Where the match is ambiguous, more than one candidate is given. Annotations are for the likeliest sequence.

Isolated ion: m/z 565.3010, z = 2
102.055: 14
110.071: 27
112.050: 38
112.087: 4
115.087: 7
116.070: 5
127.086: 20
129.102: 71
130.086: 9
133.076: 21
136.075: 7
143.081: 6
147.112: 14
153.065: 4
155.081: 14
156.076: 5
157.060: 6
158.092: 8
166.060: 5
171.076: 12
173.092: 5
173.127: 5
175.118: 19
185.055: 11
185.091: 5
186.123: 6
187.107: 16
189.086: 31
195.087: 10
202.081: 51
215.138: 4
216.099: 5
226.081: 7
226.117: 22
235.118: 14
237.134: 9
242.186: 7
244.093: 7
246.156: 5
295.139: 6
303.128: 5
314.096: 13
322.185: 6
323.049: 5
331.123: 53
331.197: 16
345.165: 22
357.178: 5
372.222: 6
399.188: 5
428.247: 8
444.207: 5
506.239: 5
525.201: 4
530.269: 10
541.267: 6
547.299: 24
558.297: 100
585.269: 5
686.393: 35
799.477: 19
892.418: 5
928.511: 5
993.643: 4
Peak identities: {"175.12": "y1", "246.16": "y2", "558.30": "y5", "686.39": "y6", "799.48": "y7", "928.51": "y8", "202.08": "b2", "331.12": "b3", "444.21": "b4", "158.09": "y1-17", "541.27": "y5-17", "185.06": "b2-17", "314.10": "b3-17", "303.13": "a3", "357.18": "NEL internal", "102.06": "imm(E)", "112.09": "imm(R-17)"}
Hits:
- SNELKPSQAR (confident, 99%)
Matched intensity: 39%

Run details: Enzyme used for proteolysis: trypsin. These are HCD spectra acquired on Q Exactive.